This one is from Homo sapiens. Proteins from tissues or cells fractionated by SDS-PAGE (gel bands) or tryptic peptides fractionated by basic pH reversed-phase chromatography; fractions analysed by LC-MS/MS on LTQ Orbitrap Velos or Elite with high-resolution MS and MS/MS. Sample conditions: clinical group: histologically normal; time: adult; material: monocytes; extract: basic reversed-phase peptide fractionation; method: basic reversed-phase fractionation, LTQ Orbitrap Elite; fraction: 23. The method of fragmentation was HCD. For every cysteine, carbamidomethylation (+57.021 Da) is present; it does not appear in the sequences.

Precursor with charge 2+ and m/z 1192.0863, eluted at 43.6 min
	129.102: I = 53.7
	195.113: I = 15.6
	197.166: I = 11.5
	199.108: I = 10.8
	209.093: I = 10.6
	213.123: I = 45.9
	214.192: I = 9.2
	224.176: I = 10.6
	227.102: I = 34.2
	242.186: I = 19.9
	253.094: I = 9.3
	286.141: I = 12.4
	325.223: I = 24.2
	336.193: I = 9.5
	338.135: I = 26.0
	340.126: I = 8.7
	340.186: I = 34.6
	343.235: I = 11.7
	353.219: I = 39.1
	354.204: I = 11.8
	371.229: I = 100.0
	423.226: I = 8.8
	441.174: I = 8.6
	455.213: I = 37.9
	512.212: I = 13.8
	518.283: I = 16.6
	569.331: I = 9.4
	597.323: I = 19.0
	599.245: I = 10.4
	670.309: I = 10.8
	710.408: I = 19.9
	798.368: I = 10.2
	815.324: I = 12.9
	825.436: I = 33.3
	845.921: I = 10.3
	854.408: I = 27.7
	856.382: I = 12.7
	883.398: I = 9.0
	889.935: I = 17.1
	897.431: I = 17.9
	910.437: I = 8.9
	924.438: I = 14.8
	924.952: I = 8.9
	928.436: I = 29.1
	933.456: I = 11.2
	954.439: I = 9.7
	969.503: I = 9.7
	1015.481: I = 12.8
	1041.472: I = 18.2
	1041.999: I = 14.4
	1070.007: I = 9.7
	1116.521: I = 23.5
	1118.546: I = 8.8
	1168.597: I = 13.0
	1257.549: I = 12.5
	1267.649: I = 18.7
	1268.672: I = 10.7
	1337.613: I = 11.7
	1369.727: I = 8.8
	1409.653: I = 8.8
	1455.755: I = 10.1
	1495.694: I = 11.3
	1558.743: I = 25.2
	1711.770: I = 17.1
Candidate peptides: {"KIEPELDGSAQVTSHDASTN[+0.9840]GLI": "99%"}
PTMs: deamidation on N20; Formula: C100H163N27O40; Calculated monoisotopic mass: 2382.1551 Da; Matched intensity: 64%; Bonds covered: 15 of 22; Protein match: Glucose-6-phosphate isomerase (GPI, P06744); Taxon: Homo sapiens; Residues the ladder does not order: K1-I2, P4-E5, G8-S9, A10-Q11, H15-D16, T19-N20
Labelled peaks: y5 (518.283), y9 (928.436), y10 (1015.481), y11 (1116.521), y16 (1558.743), b2 (242.186), b3 (371.229), b5 (597.323), b6 (710.408), b7 (825.436), b9 (969.503), b11 (1168.597), b12 (1267.649), b14 (1455.755), b16²⁺ (854.408), b17²⁺ (889.935), b18²⁺ (933.456), b20²⁺ (1041.472), b21²⁺ (1070.007), y9-H2O (910.437), b2-H2O (224.176), b3-H2O (353.219), b3-NH3 (354.204), b18-H2O²⁺ (924.438), b18-NH3²⁺ (924.952), a2 (214.192), a3 (343.235), a5 (569.331), int. EP-CO (199.108), int. EP-H2O (209.093), int. EP (227.102), int. HD (253.094), int. LDG (286.141), int. SHD (340.126), int. IEP (340.186), int. TSHD (441.174), int. PELD (455.213)